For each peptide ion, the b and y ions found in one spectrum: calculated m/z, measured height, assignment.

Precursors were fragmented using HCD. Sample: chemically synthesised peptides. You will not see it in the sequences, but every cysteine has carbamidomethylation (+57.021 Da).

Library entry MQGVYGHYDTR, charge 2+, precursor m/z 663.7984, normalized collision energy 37
175.1190 [105] <y1+>
260.1064 [257] <b2+>
276.1666 [999] <y2+>
317.1278 [354] <b3+>
346.1616 [60] <y5++>
374.6723 [27] <y6++>
391.1936 [51] <y3+>
456.2039 [29] <y7++>
534.2489 [39] <y9++>
554.2569 [81] <y4+>
691.3158 [84] <y5+>
748.3373 [273] <y6+>
911.4006 [406] <y7+>
1010.4690 [57] <y8+>
1067.4905 [440] <y9+>

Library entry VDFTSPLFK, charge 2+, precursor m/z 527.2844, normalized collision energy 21
147.1128 [111] <y1+>
215.1026 [810] <b2+>
294.1812 [66] <y2+>
362.1711 [144] <b3+>
420.2367 [432] <y7++>
463.2187 [124] <b4+>
504.3181 [92] <y4+>
591.3501 [281] <y5+>
692.3978 [514] <y6+>
839.4662 [999] <y7+>
954.4931 [456] <y8+>

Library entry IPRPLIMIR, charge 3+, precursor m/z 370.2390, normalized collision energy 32
175.1190 [401] <y1+>
211.1441 [48] <b2+>
288.2030 [62] <y2+>
367.2452 [16] <b3+>
371.7358 [21] <y6++>
419.2435 [150] <y3+>
449.7864 [51] <y7++>
464.2980 [66] <b4+>
498.3128 [999] <y8++>
532.3276 [67] <y4+>
577.3820 [115] <b5+>
645.4116 [22] <y5+>
742.4644 [373] <y6+>
821.5066 [25] <b7+>

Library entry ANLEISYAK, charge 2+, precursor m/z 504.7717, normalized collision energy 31
147.1128 [130] <y1+>
186.0873 [999] <b2+>
218.1499 [250] <y2+>
299.1714 [127] <b3+>
381.2133 [215] <y3+>
412.2316 [27] <y7++>
428.2140 [41] <b4+>
468.2453 [544] <y4+>
469.2531 [83] <y8++>
541.2980 [8] <b5+>
581.3293 [947] <y5+>
710.3719 [753] <y6+>
823.4560 [659] <y7+>
937.4989 [55] <y8+>

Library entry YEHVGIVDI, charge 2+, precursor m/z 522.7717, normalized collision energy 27
132.1019 [572] <y1+>
247.1288 [999] <y2+>
293.1132 [21] <b2+>
346.1973 [62] <y3+>
350.1767 [20] <b6++>
399.7109 [49] <b7++>
430.1721 [294] <b3+>
457.2243 [222] <b8++>
529.2405 [260] <b4+>
586.2620 [312] <b5+>
699.3461 [938] <b6+>
752.4301 [36] <y7+>
798.4145 [663] <b7+>
881.4727 [9] <y8+>
913.4414 [737] <b8+>

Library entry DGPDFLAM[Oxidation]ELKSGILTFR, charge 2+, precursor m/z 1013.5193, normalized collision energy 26
175.1190 [67] <y1+>
322.1874 [51] <y2+>
385.1354 [48] <b4+>
423.2350 [96] <y3+>
532.2038 [120] <b5+>
536.3191 [137] <y4+>
617.2946 [36] <b11++>
645.2878 [136] <b6+>
655.8605 [21] <y11++>
691.3790 [97] <y12++>
706.4246 [142] <y6+>
716.3250 [109] <b7+>
747.9211 [112] <y13++>
793.4567 [345] <y7+>
821.4553 [340] <y14++>
863.3604 [43] <b8+>
921.5516 [226] <y8+>
927.4951 [112] <y16++>
956.0059 [999] <y17++>
992.4030 [63] <b9+>
1034.6357 [151] <y9+>
1105.4871 [92] <b10+>
1163.6783 [120] <y10+>
1233.5820 [38] <b11+>
1310.7137 [165] <y11+>
1320.6140 [33] <b12+>
1377.6355 [21] <b13+>
1381.7509 [291] <y12+>
1490.7196 [54] <b14+>
1494.8348 [102] <y13+>
1603.8036 [31] <b15+>
1641.9033 [28] <y14+>
1704.8513 [18] <b16+>
1756.9302 [24] <y15+>

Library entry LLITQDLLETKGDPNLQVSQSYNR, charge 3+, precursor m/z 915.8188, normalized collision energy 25
175.1190 [84] <y1+>
227.1754 [999] <b2+>
289.1619 [52] <y2+>
340.2595 [208] <b3+>
441.3072 [130] <b4+>
452.2252 [48] <y3+>
491.2411 [49] <y8++>
539.2573 [165] <y4+>
569.3657 [35] <b5+>
653.3309 [303] <y11++>
667.3158 [51] <y5+>
684.3926 [190] <b6+>
720.9009 [55] <b13++>
754.3478 [590] <y6+>
797.4767 [100] <b7+>
803.4026 [126] <y14++>
826.4487 [116] <b15++>
853.4163 [411] <y7+>
853.9265 [188] <y15++>
882.9907 [68] <b16++>
918.4478 [345] <y16++>
974.9898 [342] <y17++>
981.4749 [330] <y8+>
996.5543 [77] <b18++>
1031.5319 [290] <y18++>
1039.6034 [55] <b9+>
1089.0453 [416] <y19++>
1094.5588 [106] <y9+>
1104.0995 [231] <b20++>
1153.0746 [277] <y20++>
1203.5984 [695] <y21++>
1260.1405 [346] <y22++>
1305.6545 [204] <y11+>
1440.7944 [100] <b13+>
1477.7030 [73] <y13+>

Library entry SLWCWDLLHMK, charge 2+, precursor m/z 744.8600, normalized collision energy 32
147.1128 [86] <y1+>
201.1234 [218] <b2+>
278.1533 [243] <y2+>
387.2027 [202] <b3+>
415.2122 [612] <y3+>
528.2963 [240] <y4+>
547.2333 [97] <b4+>
551.7623 [154] <y8++>
641.3803 [322] <y5+>
644.8019 [297] <y9++>
701.3439 [14] <y10++>
733.3126 [26] <b5+>
756.4073 [438] <y6+>
848.3396 [12] <b6+>
942.4866 [931] <y7+>
961.4236 [29] <b7+>
1074.5077 [10] <b8+>
1102.5172 [999] <y8+>
1211.5667 [25] <b9+>
1288.5966 [373] <y9+>

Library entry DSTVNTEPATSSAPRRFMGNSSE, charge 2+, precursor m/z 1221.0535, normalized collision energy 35
203.0663 [11] <b2+>
304.1139 [74] <b3+>
322.1245 [10] <y3+>
403.1823 [37] <b4+>
517.2253 [19] <b5+>
618.2729 [39] <b6+>
626.2986 [20] <y11++>
713.3306 [40] <y13++>
763.8544 [22] <y14++>
835.9083 [26] <b16++>
847.8994 [721] <y16++>
912.4207 [66] <y17++>
927.3989 [51] <y8+>
962.9445 [59] <y18++>
1003.4734 [21] <b19++>
1019.9660 [36] <y19++>
1060.4949 [32] <b20++>
1069.5002 [46] <y20++>
1163.5400 [999] <y22++>
1180.5527 [22] <y10+>

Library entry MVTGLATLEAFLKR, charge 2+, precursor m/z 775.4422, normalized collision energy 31
175.1190 [174] <y1+>
231.1162 [385] <b2+>
303.2139 [74] <y2+>
332.1638 [150] <b3+>
389.1853 [185] <b4+>
416.2980 [63] <y3+>
489.2926 [35] <y8++>
502.2694 [164] <b5+>
524.8111 [118] <y9++>
563.3664 [100] <y4+>
573.3065 [126] <b6+>
581.3531 [104] <y10++>
609.8639 [190] <y11++>
634.4035 [240] <y5+>
660.3877 [921] <y12++>
674.3542 [47] <b7+>
709.9219 [115] <y13++>
763.4461 [440] <y6+>
876.5302 [394] <y7+>
977.5778 [846] <y8+>
987.5179 [23] <b10+>
1048.6150 [999] <y9+>
1161.6990 [171] <y10+>
1218.7205 [347] <y11+>
1319.7682 [555] <y12+>
1418.8365 [25] <y13+>